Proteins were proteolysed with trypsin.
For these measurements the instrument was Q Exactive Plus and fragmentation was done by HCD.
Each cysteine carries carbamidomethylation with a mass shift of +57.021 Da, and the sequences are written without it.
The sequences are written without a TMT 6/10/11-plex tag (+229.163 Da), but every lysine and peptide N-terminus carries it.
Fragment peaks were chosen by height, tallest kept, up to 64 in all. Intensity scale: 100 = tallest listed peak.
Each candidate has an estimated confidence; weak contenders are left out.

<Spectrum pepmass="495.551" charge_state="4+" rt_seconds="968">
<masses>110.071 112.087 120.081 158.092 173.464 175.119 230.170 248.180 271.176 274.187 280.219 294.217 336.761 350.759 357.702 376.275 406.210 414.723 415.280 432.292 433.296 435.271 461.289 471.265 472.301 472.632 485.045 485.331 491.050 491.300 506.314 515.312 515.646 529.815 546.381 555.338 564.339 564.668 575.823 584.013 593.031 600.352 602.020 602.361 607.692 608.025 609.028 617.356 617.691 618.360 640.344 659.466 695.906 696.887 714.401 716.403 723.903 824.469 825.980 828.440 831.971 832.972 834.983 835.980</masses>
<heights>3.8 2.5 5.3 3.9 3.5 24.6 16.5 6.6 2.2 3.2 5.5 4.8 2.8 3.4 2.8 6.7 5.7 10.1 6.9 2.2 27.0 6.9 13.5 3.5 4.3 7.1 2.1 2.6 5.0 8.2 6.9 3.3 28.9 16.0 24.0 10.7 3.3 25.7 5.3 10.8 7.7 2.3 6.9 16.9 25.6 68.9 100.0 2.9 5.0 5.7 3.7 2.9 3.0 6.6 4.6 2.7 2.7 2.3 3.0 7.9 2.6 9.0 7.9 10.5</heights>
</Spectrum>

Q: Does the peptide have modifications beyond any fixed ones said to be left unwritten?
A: None.

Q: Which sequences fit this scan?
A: KIENDKEFLR (0.99)

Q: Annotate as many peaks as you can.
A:
immonium R-NH3	112.087
immonium F	120.081
y1-NH3+	158.092
y1+	175.119
intact tag	230.170
y2-NH3+	271.176
b1++	294.217
b2++	350.759
b3++	415.280
y3+	435.271
y5++	461.289
b4++	472.301
b6+++	472.632
parent-H2O++++	491.050
parent-NH3++++	491.300
b7+++	515.646
b5++	529.815
b8+++	564.668
y7++	575.823
b9+++	602.361
y8++	640.344
y9++	696.887

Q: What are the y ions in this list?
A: y1, y3, y5, y7, y8 and y9.